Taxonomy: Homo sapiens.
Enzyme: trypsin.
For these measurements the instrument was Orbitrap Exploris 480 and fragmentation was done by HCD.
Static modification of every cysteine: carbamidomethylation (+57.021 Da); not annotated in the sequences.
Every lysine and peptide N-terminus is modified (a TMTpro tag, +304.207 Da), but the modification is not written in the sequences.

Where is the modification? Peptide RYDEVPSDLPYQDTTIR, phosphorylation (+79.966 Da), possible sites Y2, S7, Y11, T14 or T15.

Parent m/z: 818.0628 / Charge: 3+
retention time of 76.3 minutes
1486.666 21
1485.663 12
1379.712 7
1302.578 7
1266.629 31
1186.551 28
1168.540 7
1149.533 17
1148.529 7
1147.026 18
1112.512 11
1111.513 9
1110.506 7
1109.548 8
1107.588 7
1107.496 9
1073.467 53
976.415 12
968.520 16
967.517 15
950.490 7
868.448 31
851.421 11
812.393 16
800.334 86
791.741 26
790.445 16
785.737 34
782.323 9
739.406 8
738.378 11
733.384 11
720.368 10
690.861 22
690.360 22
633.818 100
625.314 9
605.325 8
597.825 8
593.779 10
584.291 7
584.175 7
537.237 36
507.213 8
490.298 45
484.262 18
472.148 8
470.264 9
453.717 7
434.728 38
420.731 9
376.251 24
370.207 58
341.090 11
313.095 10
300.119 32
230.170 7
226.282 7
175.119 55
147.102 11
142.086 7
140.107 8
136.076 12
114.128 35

A modification at Y11 accounts for y4+ at 490.298, y5+ at 605.325 and y6+ at 733.384, whereas one at T14 does not. Modification at Y11 explains y8++ at 537.237, b8++ at 633.818 and y8+ at 1073.467; modification at S7 does not. y4+ at 490.298, y5+ at 605.325 and y6+ at 733.384: consistent with Y11, not with T15. The modification resides on Y11; written in full, RYDEVPSDLPY[Phospho]QDTTIR.

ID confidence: high
Explained peaks: 136.076 = immonium Y; 175.119 = y1+; 300.119 = internal PSD; 313.095 = internal PY[Phospho]-CO; 341.090 = internal PY[Phospho]; 370.207 = b3++; 434.728 = b4++; 484.262 = b5++; 490.298 = y4+; 537.237 = y8++; 584.175 = internal PY[Phospho]QD; 593.779 = y9++; 605.325 = y5+; 633.818 = b8++; 690.360 = b9++; 690.861 = b9++ 13C; 733.384 = y6+; 739.406 = b3+; 812.393 = precursor-NH3+++; 851.421 = b4-NH3+; 868.448 = b4+; 950.490 = b5-NH3+; 967.517 = b5+; 968.520 = b5+ 13C; 976.415 = y7+; 1073.467 = y8+; 1168.540 = y9-H2O+; 1186.551 = y9+; 1266.629 = b8+; 1379.712 = b9+; 1485.663 = y12+; 1486.666 = y12+ 13C